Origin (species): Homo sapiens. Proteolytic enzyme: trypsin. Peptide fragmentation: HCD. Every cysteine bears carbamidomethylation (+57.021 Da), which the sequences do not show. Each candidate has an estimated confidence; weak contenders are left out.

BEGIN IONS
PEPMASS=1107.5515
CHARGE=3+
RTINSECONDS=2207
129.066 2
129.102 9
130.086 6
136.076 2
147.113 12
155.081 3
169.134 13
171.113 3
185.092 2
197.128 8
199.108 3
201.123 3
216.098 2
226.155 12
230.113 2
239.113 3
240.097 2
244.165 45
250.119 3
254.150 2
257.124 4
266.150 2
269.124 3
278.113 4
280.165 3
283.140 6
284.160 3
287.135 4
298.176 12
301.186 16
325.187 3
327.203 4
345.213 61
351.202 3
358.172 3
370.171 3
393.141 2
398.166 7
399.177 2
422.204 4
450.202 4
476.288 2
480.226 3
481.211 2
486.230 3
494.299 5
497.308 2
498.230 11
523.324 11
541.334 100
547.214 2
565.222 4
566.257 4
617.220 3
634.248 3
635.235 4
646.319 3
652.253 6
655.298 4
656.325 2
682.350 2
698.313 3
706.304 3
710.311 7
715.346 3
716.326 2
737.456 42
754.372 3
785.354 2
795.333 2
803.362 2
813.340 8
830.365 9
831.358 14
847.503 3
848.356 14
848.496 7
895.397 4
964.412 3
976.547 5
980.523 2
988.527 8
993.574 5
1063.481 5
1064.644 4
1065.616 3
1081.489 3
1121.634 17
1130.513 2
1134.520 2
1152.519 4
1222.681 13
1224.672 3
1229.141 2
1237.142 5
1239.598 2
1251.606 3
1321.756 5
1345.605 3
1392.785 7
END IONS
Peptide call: ATNYDSPVPGQSQPN[Deamidated]GQSVAVTGAQQPVPVTPK [good]; or ATNYDSPVPGQSQPNGQ[Deamidated]SVAVTGAQQPVPVTPK [speculative]
PTMs: deamidation on N15
Calculated mass: 3319.6321 Da
Precursor error: +0.2 ppm
Share of listed intensity explained: 79%
Protein match: Transcription factor E2F8 (E2F8, A0AVK6)
Protein positions: 782-814
Precursor neutral mass: 3319.633 Da
Peak identities (top candidate): {"int(GA)": 129.066, "y1-18": 129.102, "y1-17": 130.086, "immonium Y": 136.076, "y1": 147.113, "b2-18": 155.081, "int(PV-28)": 169.134, "int(VA)": 171.113, "int(SP)": 185.092, "int(PV)": 197.128, "int(TP)": 199.108, "int(VT)": 201.123, "int(TN)": 216.098, "y2-18": 226.155, "int(TGA)": 230.113, "y2": 244.165, "int(NY-28)": 250.119, "int(VPG)": 254.150, "int(QQ)": 257.124, "int(SPV-18)": 266.150, "b3-18": 269.124, "int(NY)": 278.113, "int(PVT-18)": 280.165, "int(PGQ)": 283.140, "int(SPV)": 284.160, "b3": 287.135, "int(PVT)": 298.176, "int(QPV)": 325.187, "y3-18": 327.203, "y3": 345.213, "int(PVPG)": 351.202, "int(TGAQ)": 358.172, "int(PGQS)": 370.171, "int(NYD)": 393.141, "int(QPN[Deamidated]G)": 398.166, "a4": 422.204, "b4": 450.202, "int(PVPVT)": 494.299, "int(PGQSQ)": 498.230, "y5-18": 523.324, "y5": 541.334, "b5-18": 547.214, "b5": 565.222, "b6-18": 634.248, "b6-17": 635.235, "b6": 652.253, "y7": 737.456, "b8-18": 830.365, "b8-17": 831.358, "y8-18": 847.503, "y9-17": 976.547, "y20^2": 988.527, "y9": 993.574, "y11": 1121.634, "b11": 1130.513, "y12": 1222.681, "y25^2": 1237.142, "y13": 1321.756, "b13": 1345.605, "y14": 1392.785}